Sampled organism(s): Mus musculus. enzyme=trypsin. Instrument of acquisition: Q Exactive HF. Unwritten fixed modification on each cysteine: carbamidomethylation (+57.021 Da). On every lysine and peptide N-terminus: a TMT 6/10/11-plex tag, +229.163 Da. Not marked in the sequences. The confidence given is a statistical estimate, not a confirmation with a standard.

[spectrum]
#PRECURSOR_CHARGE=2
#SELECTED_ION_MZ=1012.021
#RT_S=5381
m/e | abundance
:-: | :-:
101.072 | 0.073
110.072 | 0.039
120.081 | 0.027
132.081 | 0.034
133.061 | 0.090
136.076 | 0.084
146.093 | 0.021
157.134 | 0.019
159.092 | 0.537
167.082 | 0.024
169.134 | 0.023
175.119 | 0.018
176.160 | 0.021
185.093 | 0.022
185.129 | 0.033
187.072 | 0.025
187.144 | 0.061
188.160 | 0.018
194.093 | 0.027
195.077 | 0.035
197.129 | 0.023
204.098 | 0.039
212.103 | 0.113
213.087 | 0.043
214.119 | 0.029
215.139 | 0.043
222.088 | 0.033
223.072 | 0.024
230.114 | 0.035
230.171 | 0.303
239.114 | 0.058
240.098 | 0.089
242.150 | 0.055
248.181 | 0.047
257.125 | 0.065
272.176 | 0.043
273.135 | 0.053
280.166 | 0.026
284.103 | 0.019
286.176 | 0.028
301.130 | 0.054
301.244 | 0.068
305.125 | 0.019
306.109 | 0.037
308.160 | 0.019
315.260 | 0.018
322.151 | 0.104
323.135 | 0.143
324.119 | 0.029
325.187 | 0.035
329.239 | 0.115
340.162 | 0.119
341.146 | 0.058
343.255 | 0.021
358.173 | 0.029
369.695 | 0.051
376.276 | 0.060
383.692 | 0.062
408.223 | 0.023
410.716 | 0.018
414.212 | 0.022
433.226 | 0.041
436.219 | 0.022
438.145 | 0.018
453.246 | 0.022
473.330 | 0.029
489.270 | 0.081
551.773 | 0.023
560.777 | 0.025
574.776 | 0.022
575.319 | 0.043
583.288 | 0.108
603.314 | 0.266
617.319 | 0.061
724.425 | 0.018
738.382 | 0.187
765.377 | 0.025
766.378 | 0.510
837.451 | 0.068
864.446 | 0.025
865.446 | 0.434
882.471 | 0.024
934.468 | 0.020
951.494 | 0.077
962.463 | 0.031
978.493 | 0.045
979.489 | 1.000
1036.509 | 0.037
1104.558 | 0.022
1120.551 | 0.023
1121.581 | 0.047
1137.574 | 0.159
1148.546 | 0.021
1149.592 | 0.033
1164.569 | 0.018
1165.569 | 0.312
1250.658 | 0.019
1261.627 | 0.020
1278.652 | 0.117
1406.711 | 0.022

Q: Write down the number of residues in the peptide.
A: 15 residues.

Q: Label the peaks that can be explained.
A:
- y1+ +N, 133.061
- y2+ +A, 204.098
- b1+ +V, 329.239
- b2+ +C, 489.270
- b3+ +N, 603.314
- b4+ +Y, 766.378
- b5+ +V, 865.446
- b6+ +N, 979.489
- b7+ +W, 1165.569
- b8+ +I, 1278.652
- b9+ +Q, 1406.711
- y2-NH3+, 187.072
- y3-H2O+, 257.125
- b6-NH3+, 962.463
- b7-NH3+, 1148.546
- b8-NH3+, 1261.627
- a1+, 301.244
- a3+, 575.319
- a4+, 738.382
- a5+, 837.451
- a6+, 951.494
- a7+, 1137.574
- a8+, 1250.658
- IA-CO internal, 157.134
- IA internal, 185.129
- TI-CO internal, 187.144
- TI-H2O internal, 197.129
- QT-H2O internal, 212.103
- VN internal, 214.119
- TI internal, 215.139
- QT internal, 230.114
- IQ internal, 242.150
- NW-CO internal, 273.135
- TIA internal, 286.176
- NW internal, 301.130
- QQT-H2O internal, 340.162
- QQT internal, 358.173
- NWI internal, 414.212
- CNY internal, 438.145
- immonium Q, 101.072
- immonium Y, 136.076
- immonium W, 159.092
- intact tag, 230.171

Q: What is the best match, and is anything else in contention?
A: VCNYVNWIQQTIAAN - 99%

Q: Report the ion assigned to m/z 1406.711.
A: Ion: b9+. m/z: 1406.711. Corresponds to the first 9 residues (VCNYVNWIQ), charge 1+.

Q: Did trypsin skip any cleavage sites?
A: No site was missed.

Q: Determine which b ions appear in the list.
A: b1, b2, b3, b4, b5, b6, b7, b8 and b9.